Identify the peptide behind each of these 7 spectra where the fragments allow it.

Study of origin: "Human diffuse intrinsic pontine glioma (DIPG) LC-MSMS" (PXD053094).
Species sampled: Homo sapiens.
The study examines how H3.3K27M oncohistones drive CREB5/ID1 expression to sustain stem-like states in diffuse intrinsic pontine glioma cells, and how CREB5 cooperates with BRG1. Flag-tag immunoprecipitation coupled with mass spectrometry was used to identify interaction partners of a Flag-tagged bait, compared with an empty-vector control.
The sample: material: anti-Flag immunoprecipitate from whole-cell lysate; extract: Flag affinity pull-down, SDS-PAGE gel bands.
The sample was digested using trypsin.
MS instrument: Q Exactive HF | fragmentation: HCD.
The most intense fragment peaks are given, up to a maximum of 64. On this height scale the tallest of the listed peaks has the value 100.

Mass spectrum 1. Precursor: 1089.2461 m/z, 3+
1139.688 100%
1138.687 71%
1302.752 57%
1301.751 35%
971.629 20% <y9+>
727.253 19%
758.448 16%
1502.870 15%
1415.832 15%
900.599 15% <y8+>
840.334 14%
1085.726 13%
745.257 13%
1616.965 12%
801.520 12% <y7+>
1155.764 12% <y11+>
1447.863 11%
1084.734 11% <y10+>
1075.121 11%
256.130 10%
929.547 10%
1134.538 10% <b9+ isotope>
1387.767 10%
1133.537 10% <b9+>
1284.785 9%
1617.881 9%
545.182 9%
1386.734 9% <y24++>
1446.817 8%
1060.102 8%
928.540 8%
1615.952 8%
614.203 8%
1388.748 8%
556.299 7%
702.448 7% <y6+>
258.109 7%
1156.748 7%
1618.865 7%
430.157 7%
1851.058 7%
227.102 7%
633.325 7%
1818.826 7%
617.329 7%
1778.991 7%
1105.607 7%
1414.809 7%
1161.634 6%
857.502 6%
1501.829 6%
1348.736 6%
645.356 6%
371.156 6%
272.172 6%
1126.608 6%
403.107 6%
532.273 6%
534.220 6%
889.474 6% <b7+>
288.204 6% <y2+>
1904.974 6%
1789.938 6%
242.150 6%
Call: TLYNLFHEDPEEESLYQAIAVVTSLLLR picked at isotope +2
How sure: 70%
Other possibilities: TLYNLFHEDPEEESLYQ[+0.9840]AIAVVTSLLLR picked at isotope +1 (20%)
Either deamidation, or the instrument picked a heavier isotope.
Protein: TBC1 domain family member 8B (TBC1D8B, Q0IIM8) | Location: 998-1025 | Organism: Homo sapiens | Measured neutral mass: 3264.716 Da (M+2 peak)

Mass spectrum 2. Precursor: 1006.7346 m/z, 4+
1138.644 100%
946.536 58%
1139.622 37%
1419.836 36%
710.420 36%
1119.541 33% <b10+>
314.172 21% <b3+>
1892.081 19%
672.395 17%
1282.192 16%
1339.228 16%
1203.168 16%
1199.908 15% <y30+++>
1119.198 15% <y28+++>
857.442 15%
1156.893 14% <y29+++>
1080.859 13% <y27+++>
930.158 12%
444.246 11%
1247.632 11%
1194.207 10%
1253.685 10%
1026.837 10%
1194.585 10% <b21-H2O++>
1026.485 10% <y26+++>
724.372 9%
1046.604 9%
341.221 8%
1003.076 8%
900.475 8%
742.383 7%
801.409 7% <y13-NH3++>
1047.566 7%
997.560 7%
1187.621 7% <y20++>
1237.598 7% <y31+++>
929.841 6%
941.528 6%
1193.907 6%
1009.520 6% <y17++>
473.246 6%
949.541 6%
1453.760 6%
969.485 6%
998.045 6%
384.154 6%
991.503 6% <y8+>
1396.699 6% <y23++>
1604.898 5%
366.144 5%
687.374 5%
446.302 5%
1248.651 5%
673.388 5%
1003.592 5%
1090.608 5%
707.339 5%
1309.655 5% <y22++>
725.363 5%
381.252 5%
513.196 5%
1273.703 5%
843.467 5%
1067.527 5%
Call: EALIEIDYGDLC[+71.0371]EDLKDAQAEEEIKQEMNTLQQK
How sure: 40%
Other possibilities: none in contention
Measured neutral mass: 4022.909 Da

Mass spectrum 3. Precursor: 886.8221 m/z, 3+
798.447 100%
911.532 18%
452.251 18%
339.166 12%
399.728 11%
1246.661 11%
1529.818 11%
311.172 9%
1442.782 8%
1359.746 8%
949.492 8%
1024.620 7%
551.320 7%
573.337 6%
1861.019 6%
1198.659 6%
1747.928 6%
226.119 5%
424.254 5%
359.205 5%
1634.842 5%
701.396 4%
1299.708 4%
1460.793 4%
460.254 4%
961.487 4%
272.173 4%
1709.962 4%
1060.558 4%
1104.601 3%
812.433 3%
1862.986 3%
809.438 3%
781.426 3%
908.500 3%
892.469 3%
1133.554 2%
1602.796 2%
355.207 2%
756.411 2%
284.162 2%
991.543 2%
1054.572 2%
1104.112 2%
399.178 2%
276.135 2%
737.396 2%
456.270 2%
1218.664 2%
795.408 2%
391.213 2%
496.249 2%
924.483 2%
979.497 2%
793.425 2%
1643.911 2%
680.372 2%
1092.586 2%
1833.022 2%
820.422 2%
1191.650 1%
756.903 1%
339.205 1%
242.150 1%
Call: unidentified
Measured neutral mass: 2657.444 Da

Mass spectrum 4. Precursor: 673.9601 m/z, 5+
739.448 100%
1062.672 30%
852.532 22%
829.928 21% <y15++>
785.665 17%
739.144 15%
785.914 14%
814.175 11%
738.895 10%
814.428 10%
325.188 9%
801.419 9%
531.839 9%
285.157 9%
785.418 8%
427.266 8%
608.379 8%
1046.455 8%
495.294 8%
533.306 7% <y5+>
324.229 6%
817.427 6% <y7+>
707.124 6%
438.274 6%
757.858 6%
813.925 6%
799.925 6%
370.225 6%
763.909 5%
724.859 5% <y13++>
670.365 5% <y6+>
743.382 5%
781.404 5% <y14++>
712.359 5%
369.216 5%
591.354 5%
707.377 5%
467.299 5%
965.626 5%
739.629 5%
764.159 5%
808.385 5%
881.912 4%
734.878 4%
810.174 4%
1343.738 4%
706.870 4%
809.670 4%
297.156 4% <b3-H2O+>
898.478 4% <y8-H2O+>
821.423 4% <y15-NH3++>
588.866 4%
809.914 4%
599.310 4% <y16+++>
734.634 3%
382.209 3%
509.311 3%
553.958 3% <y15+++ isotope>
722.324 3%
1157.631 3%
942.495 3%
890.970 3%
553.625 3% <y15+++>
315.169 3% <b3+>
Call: LNSVQSSERPLFLVHPIE[+57.0215]GSTTVFHSLASR
How sure: 30%
Other possibilities: none in contention
Measured neutral mass: 3364.764 Da

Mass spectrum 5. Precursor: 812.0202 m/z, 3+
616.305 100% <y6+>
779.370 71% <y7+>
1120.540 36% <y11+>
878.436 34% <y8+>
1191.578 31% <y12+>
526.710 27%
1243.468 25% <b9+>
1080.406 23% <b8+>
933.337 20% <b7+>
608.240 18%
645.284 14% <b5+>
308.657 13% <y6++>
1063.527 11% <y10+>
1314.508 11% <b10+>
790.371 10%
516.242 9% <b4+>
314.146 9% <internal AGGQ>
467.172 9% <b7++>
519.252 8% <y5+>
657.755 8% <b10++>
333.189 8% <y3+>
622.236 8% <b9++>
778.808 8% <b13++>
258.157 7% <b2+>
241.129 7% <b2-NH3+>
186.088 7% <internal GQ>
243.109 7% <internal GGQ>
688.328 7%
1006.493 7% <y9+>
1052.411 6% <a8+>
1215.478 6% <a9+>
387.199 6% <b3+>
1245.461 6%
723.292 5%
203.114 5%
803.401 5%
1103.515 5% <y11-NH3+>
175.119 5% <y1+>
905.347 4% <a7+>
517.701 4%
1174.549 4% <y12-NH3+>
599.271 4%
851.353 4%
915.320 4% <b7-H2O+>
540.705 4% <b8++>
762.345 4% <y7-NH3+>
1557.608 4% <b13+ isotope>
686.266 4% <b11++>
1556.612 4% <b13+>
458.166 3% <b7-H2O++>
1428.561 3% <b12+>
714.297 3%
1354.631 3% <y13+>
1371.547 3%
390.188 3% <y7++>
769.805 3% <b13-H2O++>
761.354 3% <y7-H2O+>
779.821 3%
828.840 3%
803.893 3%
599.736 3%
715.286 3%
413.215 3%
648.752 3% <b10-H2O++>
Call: TREEEC[+47.9847]HFYAGGQVYPGEASR
How sure: 90%
Other possibilities: none in contention
Error: +3.9 ppm | Matched intensity: 83% | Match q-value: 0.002 | Protein: Peroxiredoxin-4 (PRDX4, Q13162) | Location: 46-66 | Organism: Homo sapiens | Measured neutral mass: 2433.039 Da

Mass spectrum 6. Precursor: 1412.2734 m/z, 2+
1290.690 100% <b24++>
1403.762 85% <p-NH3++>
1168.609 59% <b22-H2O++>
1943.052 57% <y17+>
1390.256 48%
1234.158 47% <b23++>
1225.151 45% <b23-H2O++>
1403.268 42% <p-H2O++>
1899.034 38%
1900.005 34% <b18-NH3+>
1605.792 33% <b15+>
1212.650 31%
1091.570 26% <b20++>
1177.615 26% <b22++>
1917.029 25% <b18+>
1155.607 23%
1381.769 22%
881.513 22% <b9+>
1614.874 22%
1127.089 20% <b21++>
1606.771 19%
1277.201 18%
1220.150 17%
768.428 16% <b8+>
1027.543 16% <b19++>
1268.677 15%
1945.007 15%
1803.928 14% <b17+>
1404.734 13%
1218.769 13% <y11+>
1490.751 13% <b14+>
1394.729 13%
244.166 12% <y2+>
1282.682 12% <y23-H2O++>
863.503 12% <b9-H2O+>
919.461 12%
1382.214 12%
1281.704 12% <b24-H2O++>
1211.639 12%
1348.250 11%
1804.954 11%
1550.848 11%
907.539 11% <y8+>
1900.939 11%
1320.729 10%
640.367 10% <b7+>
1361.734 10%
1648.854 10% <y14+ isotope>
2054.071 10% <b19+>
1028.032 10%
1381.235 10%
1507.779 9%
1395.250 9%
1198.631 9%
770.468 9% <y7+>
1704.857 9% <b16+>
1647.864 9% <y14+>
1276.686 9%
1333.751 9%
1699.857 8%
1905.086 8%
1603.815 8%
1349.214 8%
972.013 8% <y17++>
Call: ALGLGVEQLPVVFEDVVLHQATILPK with a calcium ion in place of two protons (+37.947 Da); the site is not settled
How sure: 90%
Other possibilities: none in contention
Protein: Fatty acid synthase (FASN, P49327) | Location: 902-927 | Organism: Homo sapiens | Measured neutral mass: 2822.532 Da

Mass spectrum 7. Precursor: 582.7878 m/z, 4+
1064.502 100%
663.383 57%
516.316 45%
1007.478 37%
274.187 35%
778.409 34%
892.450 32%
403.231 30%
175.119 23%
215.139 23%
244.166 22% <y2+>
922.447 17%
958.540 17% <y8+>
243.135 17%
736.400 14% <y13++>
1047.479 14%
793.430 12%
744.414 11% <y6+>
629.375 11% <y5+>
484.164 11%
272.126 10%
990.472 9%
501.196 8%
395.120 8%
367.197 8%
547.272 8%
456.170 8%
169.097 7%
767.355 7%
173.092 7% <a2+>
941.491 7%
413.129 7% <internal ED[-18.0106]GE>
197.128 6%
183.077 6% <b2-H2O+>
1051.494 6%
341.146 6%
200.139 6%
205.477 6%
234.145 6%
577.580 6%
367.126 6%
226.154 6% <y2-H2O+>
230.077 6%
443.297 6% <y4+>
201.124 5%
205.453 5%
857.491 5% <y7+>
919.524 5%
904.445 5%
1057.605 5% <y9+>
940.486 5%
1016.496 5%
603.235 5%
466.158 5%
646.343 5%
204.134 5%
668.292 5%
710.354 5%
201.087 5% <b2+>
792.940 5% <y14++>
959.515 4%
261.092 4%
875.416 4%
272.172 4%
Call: EAMED[-18.0106]GEIDGNKVTLDWAKPK
How sure: 45%
Other possibilities: EAME[-18.0106]DGEIDGNKVTLDWAKPK (20%); EAMEDGE[-18.0106]IDGNKVTLDWAKPK (20%)
The peaks do not settle the modification site.
Protein: Nucleolin (NCL, P19338) | Location: 628-648 | Organism: Homo sapiens | Measured neutral mass: 2327.122 Da